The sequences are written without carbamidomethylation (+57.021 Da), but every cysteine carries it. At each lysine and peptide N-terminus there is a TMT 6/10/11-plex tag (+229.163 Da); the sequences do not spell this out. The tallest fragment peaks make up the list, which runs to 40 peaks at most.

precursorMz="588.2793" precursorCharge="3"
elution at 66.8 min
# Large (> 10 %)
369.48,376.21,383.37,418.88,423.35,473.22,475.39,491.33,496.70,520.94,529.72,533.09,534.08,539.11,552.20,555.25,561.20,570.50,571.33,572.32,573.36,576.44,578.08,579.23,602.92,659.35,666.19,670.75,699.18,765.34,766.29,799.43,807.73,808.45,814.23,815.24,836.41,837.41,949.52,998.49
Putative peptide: LCYVALDFEQEM(+15.99)
Conf.: 99%
PTMs: oxidation on M12; Molecular formula: C75[13C]4H120N15[15N]O25S2; Precursor error: +0.2 ppm; Explained intensity: 42%; Backbone bonds with an ion: 8 of 11; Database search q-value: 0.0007; Neutral mass: 1761.816 Da; Termini: one end was not made by the enzyme
Marked peaks: 475.39 b6(2+), 552.20 y4, 666.19 b3, 670.75 b9(2+), 699.18 y5, 765.34 b4, 766.29 b4 iso1, 799.43 b11(2+), 814.23 y6, 815.24 y6 iso1, 836.41 b5, 837.41 b5 iso1, 949.52 b6, 998.49 y8

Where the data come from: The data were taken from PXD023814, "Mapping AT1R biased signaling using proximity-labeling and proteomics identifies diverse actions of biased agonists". Species: Homo sapiens. Doxycycline-induced AT1R-APEX cells, biotin-phenol/H2O2 labeling, TCA precipitation, streptavidin enrichment, LysC/trypsin on-bead digestion, SL-TMT labeling and pooling, Sep-Pak C18; Orbitrap Fusion / Fusion Lumos LC-MS/MS. Sample conditions: material: cells (streptavidin-enriched proximity-labeled proteins); genotype: doxycycline-inducible AT1R-APEX overexpression; extract: biotin-streptavidin enrichment; method: TMT multiplexed labeling, Orbitrap. The protease here was trypsin. The spectra were recorded with CID fragmentation. The fragment scans are low resolution (about ±0.5 m/z).